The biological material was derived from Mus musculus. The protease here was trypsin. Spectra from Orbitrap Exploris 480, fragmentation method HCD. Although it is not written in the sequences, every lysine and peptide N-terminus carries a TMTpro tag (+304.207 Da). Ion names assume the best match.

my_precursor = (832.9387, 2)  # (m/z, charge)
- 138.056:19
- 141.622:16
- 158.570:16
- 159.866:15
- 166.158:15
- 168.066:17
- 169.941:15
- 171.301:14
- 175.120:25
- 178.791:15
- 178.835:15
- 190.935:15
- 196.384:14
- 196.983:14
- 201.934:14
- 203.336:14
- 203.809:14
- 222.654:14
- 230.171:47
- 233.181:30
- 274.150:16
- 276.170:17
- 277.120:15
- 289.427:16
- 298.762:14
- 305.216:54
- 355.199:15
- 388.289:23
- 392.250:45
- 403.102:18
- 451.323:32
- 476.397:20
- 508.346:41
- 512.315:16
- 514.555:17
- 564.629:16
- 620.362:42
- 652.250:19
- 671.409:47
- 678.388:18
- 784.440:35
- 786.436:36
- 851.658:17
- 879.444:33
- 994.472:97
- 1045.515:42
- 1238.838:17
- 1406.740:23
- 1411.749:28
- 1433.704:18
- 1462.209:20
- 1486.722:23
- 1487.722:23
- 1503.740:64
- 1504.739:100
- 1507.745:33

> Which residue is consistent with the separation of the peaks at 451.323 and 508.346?
The observed gap, 57.023, agrees with the residue mass of glycine (G), 57.021.

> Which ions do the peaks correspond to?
{"305.22": "cleaved tag", "392.25": "b1", "451.32": "y1", "508.35": "y2", "620.36": "b3", "671.41": "y3", "786.44": "y4", "879.44": "b6", "994.47": "b7", "1045.52": "y7"}

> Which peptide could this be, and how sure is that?
SVEGSDDYGK
Confidence in the match: confident

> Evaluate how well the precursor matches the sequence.
Compared with the calculated m/z (832.9348), the error amounts to +4.7 ppm.

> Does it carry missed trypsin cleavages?
No site was missed.

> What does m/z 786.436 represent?
m/z 786.436 corresponds to y4, i.e. the last 4 residues (DYGK), charge 1+.

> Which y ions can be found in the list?
y1, y2, y3, y4 and y7.